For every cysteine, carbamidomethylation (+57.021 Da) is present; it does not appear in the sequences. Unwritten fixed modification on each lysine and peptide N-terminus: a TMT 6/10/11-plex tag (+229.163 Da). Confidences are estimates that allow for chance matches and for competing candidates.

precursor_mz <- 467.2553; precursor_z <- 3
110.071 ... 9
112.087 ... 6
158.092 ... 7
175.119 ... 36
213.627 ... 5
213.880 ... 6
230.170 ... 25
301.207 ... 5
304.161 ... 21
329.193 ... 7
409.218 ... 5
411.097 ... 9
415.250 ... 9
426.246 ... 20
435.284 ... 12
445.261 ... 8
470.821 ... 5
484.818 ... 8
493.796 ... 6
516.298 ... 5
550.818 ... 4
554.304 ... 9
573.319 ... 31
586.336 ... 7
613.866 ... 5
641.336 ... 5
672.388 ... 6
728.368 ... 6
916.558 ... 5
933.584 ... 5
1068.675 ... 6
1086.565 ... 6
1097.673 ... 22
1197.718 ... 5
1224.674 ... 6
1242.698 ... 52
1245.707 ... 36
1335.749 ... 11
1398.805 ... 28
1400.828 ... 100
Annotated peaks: 175.119 y1 +R; 329.193 y3 +PG; 426.246 y4 +P; 213.627 y4²⁺; 554.304 y6 +GA; 641.336 y7 +S; 728.368 y8 +S; 445.261 b2 +SQ; 516.298 b3 +A; 573.319 b4 +G; 672.388 b5 +V; 158.092 y1-NH3; 409.218 y4-NH3; 112.087 imm. R-NH3; 230.170 whole tag
Proposed peptides: {"SQAGVSSGAPPGR": "99%"}
Modified residues: only the fixed ones; Formula: C55[13C]4H99N18[15N]O20; Precursor error: +1.6 ppm; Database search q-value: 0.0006; Stretches of unproven order: S1-Q2, G8-A9, P11-G12

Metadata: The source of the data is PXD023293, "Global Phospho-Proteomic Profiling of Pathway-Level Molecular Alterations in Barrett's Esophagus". The sample is from Homo sapiens. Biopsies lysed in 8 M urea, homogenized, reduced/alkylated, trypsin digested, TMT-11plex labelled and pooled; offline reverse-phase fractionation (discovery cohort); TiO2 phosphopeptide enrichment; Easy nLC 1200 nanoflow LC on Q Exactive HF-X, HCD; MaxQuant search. Recorded for this sample: material: esophageal biopsy; multiplexed: Barrett's esophagus, paired adjacent normal and non-Barrett's control biopsies. The protein sample was treated with trypsin for digestion. Source instrument: Q Exactive HF-X. Where isotope peaks gave a fragment's charge, it was converted to its singly charged m/z.